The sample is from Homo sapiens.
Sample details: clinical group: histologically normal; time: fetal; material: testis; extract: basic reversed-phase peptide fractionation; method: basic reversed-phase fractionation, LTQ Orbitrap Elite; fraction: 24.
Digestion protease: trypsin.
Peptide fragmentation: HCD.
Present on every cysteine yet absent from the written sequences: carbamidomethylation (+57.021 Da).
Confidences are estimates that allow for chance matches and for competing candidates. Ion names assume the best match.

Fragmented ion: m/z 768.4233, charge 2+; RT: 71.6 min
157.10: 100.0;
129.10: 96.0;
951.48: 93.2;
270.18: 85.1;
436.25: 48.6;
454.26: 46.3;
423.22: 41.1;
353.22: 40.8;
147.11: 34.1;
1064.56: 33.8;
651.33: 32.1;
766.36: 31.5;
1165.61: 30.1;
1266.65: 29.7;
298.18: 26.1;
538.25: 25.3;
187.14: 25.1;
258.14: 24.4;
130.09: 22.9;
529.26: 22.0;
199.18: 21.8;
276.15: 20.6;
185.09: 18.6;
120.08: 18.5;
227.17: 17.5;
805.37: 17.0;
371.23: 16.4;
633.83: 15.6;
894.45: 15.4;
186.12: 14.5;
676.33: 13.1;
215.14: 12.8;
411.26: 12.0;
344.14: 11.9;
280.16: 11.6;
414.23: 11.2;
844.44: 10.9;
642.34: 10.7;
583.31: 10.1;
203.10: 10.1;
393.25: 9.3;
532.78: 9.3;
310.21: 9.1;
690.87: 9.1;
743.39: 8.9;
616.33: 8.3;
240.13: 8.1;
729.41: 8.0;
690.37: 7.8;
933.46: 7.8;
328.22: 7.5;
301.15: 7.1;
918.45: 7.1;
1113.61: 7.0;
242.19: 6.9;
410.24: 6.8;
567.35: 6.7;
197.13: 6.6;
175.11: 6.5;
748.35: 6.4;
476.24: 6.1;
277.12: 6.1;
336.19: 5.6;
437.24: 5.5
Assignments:
y1 +K 147.11
y2 +E 276.15
y3 +F 423.22
y4 +D 538.25
y5 +L 651.33
y6 +D 766.36
y7 +K 894.45
y8 +G 951.48
y8(2+) 476.24
y9 +I 1064.56
y9(2+) 532.78
y10 +T 1165.61
y10(2+) 583.31
y11 +T 1266.65
y11(2+) 633.83
y12(2+) +L 690.37
b1 +[Carbamyl]-L 157.10
b2 +L 270.18
b3 +T 371.23
b10 1113.61
y1-NH3 130.09
y2-H2O 258.14
y6-H2O 748.35
y8-H2O 933.46
b3-H2O 353.22
b4-H2O 454.26
b5-H2O 567.35
a1 129.10
a2 242.19
int. TT-CO 175.11
int. TT-H2O 185.09
int. GK 186.12
int. LT-CO 187.14
int. LT-H2O 197.13
int. TT 203.10
int. LT 215.14
int. FE 277.12
int. GKD 301.15
int. DLD 344.14
int. IGKD 414.23
immonium F 120.08
y12(2+)+i 690.87
Best match: [Carbamyl]-LLTTIGKDLDFEK
Chance of being right: 99%
Theoretical neutral mass: 1534.8243 Da | Precursor error: +5.1 ppm | Intensity explained: 78%